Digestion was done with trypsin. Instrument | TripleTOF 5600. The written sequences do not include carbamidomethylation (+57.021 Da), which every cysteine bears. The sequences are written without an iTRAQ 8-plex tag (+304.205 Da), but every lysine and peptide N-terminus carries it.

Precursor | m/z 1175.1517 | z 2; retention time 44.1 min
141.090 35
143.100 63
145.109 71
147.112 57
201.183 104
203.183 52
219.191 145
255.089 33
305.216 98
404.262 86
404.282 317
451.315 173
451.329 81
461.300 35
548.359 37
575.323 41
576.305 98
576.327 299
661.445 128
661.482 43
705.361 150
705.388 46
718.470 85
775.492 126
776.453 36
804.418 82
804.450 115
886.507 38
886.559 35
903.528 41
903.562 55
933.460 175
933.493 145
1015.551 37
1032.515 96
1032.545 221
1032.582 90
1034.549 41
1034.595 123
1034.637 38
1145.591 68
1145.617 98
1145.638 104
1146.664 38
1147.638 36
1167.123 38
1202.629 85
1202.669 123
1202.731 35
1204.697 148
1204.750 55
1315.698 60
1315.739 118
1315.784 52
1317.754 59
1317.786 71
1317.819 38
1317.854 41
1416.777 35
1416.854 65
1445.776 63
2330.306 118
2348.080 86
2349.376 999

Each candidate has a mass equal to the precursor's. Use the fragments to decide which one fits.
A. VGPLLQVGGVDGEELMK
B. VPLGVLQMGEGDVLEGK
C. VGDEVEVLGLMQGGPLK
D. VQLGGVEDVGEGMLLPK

C.

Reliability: almost certain
Identified fragments: 404.282 (b1); 576.327 (b3); 1032.545 (b7); 451.315 (y1); 705.361 (b4); 1204.697 (y9); 933.493 (b6); 661.445 (y3); 775.492 (y5); 1202.669 (b9); 1034.595 (y7); 1315.739 (b10); 804.450 (b5); 1145.638 (b8); 718.470 (y4); 1317.786 (y10); 1416.854 (y11); 903.562 (y6); 461.300 (b2)